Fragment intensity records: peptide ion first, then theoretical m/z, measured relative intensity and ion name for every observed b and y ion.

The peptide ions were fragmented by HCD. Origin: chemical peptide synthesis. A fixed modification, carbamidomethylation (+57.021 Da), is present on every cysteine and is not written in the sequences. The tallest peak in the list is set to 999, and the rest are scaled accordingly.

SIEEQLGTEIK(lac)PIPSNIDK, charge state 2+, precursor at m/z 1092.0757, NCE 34
1483.800; 102 (y13)
1325.731; 26 (y11)
1196.688; 44 (y10)
1083.604; 128 (y9)
883.488; 384 (y8)
700.351; 53 (b6)
673.352; 999 (y6)
587.267; 64 (b5)
576.299; 51 (y5)
489.267; 54 (y4)
459.209; 63 (b4)
375.224; 48 (y3)
330.166; 105 (b3)
262.140; 79 (y2)
201.123; 146 (b2)
147.113; 61 (y1)

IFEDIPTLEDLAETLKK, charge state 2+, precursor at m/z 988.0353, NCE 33
1714.911; 28 (y15)
1585.868; 43 (y14)
1470.841; 34 (y13)
1357.757; 999 (y12)
1260.705; 72 (y11)
1159.657; 66 (y10)
1046.573; 88 (y9)
917.530; 66 (y8)
816.414; 9 (b7)
802.503; 94 (y7)
735.924; 8 (y13++)
689.419; 52 (y6)
679.382; 101 (y12++)
618.382; 49 (y5)
618.313; 27 (b5)
580.332; 6 (y10++)
505.229; 457 (b4)
489.340; 67 (y4)
390.202; 80 (b3)
388.292; 18 (y3)
275.208; 37 (y2)
261.160; 328 (b2)
147.113; 38 (y1)

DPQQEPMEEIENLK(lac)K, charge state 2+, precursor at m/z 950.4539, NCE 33
1431.704; 227 (y11)
1302.661; 999 (y10)
1205.608; 88 (y9)
1084.425; 41 (b9)
1074.568; 115 (y8)
945.525; 128 (y7)
826.340; 68 (b7)
816.483; 151 (y6)
703.398; 213 (y5)
651.834; 42 (y10++)
598.247; 302 (b5)
574.356; 170 (y4)
469.204; 342 (b4)
460.313; 87 (y3)
347.229; 297 (y2)
341.146; 276 (b3)
213.087; 215 (b2)
147.113; 226 (y1)